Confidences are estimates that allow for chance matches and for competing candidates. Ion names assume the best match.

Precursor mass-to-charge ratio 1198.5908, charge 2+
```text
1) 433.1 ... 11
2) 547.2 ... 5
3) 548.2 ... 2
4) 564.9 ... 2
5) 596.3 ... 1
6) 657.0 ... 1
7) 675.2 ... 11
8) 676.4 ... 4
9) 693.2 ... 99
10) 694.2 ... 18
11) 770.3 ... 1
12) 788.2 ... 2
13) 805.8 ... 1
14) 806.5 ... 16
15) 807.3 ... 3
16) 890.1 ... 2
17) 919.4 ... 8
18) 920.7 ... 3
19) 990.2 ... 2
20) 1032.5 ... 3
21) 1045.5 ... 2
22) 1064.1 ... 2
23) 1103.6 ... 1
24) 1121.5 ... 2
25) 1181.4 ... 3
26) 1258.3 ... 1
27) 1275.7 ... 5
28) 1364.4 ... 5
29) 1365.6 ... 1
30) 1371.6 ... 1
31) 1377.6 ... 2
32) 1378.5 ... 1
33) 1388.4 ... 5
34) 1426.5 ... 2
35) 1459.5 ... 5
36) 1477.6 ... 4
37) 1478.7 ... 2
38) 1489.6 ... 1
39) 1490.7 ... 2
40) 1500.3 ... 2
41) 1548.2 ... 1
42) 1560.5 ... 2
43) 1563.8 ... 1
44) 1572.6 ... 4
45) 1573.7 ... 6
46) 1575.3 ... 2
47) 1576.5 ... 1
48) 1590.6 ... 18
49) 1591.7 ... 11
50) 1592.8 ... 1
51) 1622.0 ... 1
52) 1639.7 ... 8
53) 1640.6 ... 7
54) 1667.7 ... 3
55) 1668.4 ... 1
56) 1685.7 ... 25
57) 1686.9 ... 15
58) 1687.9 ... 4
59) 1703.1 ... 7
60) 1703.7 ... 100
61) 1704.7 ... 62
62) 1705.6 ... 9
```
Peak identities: y6 (693.2) | y7 (806.5) | y8 (919.4) | y9 (1032.5) | y11 (1275.7) | y12 (1388.4) | b12 (1364.4) | b13 (1477.6) | b14 (1590.6) | b15 (1703.7) | y6-H2O (675.2) | b8-NH3 (890.1) | b13-H2O (1459.5) | b14-H2O (1572.6) | b14-NH3 (1573.7) | b15-H2O (1685.7) | y6-H2O 13C (676.4) | y6 13C (694.2) | y7 13C (807.3) | b12 13C (1365.6) | b13 13C (1478.7) | b14 13C (1591.7) | b15-H2O 13C (1686.9) | b15 13C (1704.7)
Candidate: VGM[+15.9949]QFEQATLQDLLIPGYNN[+0.9840]K
Reliability: uncertain, 45%
Also possible: VGM[+15.9949]QFEQATLQDLLIPGYN[+0.9840]NK - uncertain, 45%
The doubt is over which residue is modified.

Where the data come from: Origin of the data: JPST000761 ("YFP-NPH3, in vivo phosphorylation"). The sample originates from Arabidopsis thaliana. Sample details: genotype: transgenic YFP-NPH3; extract: GFP-Trap immunoprecipitate. Peptides were produced with trypsin as the protease. MS instrument: LTQ Orbitrap | fragmentation: CID. Expect fragment mass errors of up to 0.5 m/z.